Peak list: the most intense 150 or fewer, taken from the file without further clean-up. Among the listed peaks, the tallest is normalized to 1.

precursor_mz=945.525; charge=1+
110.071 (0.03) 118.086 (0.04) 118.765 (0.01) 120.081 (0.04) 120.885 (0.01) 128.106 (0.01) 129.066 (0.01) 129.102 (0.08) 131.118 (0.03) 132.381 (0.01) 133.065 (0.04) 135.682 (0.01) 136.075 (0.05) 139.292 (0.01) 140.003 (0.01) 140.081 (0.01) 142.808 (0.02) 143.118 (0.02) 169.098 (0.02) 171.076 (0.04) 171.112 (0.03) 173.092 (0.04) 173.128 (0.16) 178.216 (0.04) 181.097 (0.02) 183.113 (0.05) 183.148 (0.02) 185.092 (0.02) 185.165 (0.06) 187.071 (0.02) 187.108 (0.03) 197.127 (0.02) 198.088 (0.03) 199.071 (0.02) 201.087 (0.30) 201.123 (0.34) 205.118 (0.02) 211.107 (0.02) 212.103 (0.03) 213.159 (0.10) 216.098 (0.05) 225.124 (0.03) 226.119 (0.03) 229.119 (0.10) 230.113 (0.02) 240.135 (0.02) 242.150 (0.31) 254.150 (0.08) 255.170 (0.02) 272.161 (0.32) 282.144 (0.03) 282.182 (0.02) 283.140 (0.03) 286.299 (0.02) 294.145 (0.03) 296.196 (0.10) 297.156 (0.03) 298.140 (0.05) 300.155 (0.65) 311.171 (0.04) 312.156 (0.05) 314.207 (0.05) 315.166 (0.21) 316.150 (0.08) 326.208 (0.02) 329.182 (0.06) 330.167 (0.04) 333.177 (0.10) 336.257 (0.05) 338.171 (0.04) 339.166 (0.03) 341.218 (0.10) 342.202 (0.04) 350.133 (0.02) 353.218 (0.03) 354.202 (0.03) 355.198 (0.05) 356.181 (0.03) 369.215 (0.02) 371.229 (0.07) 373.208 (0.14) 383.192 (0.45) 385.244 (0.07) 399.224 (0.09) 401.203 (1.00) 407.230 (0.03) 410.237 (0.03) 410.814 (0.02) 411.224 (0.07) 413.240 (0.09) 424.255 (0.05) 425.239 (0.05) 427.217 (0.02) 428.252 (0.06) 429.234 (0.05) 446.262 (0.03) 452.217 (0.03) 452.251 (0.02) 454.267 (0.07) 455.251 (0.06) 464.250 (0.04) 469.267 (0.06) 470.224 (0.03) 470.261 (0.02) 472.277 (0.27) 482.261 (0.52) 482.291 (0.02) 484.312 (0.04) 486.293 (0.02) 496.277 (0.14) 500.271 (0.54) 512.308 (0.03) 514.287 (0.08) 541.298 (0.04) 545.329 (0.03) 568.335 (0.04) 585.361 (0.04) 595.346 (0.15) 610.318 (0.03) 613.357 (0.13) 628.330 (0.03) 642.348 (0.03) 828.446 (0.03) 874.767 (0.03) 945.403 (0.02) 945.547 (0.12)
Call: TVAEVIQSV
Probability: 0.99
Other contenders: none
Monoisotopic mass: 944.5179 Da; Cleavages seen: 7 of 8; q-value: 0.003; Protein: Kinesin-like protein KIF26B (KIF26B, Q2KJY2); Protein positions: 526-534; Protein's organism: Homo sapiens; Precursor neutral mass: 944.518 Da; Stretches of unproven order: T1-V2
Fragment annotation:
y1: 118.086
internal-VA-CO: 143.118
internal-VA: 171.112
internal-AE-CO: 173.092
a2: 173.128
internal-VI-CO: 185.165
y2-H2O: 187.108
internal-QS-H2O: 198.088
internal-AE: 201.087
b2: 201.123
y2: 205.118
internal-EV-H2O: 211.107
internal-VI: 213.159
internal-QS: 216.098
internal-EV: 229.119
internal-IQ: 242.150
b3: 272.161
internal-VAE-H2O: 282.144
internal-VAE: 300.155
internal-IQS-H2O: 311.171
y3-H2O: 315.166
internal-IQS: 329.182
y3: 333.177
internal-VIQ: 341.218
internal-EVI: 342.202
a4: 373.208
b4-H2O: 383.192
internal-VAEV: 399.224
b4: 401.203
internal-AEVI: 413.240
y4-H2O: 428.252
y4-NH3: 429.234
y4: 446.262
internal-EVIQ: 470.261
a5: 472.277
b5-H2O: 482.261
b5: 500.271
y5: 545.329
a6: 585.361
b6-H2O: 595.346
b6: 613.357
b8: 828.446

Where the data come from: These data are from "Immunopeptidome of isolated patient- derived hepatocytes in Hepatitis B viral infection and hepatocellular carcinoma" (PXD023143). Sample species: Homo sapiens. Recorded for this sample: extract: HLA-I bound peptides (immunoprecipitation). No protease was used to prepare these peptides. The instrument was Orbitrap Fusion Lumos, and the fragmentation method was HCD.